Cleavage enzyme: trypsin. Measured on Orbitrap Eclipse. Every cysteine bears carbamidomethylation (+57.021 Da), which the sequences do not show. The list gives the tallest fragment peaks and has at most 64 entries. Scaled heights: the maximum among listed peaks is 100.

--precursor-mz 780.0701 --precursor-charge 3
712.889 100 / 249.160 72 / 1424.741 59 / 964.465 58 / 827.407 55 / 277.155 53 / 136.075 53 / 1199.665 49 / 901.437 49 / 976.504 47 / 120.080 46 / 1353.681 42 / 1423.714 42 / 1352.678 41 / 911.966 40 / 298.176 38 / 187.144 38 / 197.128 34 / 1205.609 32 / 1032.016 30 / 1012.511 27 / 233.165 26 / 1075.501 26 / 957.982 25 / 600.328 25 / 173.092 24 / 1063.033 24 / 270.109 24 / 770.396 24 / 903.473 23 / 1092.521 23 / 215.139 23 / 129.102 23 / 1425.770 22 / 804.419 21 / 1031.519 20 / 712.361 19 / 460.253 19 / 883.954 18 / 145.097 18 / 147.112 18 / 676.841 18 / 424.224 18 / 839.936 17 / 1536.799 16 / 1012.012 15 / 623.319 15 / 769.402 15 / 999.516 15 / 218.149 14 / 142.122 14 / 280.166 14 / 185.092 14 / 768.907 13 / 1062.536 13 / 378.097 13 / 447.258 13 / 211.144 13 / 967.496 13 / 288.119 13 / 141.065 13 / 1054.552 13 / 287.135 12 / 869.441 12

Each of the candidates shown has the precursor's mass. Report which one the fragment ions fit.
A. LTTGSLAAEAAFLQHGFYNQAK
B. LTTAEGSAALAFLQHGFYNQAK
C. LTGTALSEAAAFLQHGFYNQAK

B, sequence LTTAEGSAALAFLQHGFYNQAK.

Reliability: 99%
Fragment matches:
y(1)+: 147.112
y(2)+: 218.149
y(4)+: 460.253
y(5)+: 623.319
y(6)+: 770.396
y(7)+: 827.407
y(8)+: 964.465
y(9)+: 1092.521
y(10)+: 1205.609
y(11)+: 1352.678
y(11)++: 676.841
y(12)+: 1423.714
y(12)++: 712.361
y(13)+: 1536.799
y(13)++: 768.907
y(14)++: 804.419
y(15)++: 839.936
y(17)++: 911.966
y(18)++: 976.504
y(19)++: 1012.012
y(20)++: 1062.536
b(2)+: 215.139
y(1)-H2O+: 129.102
y(9)-NH3+: 1075.501
y(18)-H2O++: 967.496
b(2)-H2O+: 197.128
b(3)-H2O+: 298.176
a(2)+: 187.144
int(TA-CO): 145.097
int(TA): 173.092
int(GSAA): 287.135
Imm-F: 120.080
Imm-Y: 136.075
y(13)++ isotope: 769.402
y(19)++ isotope: 1012.511
y(20)++ isotope: 1063.033
y(11)+ isotope: 1353.681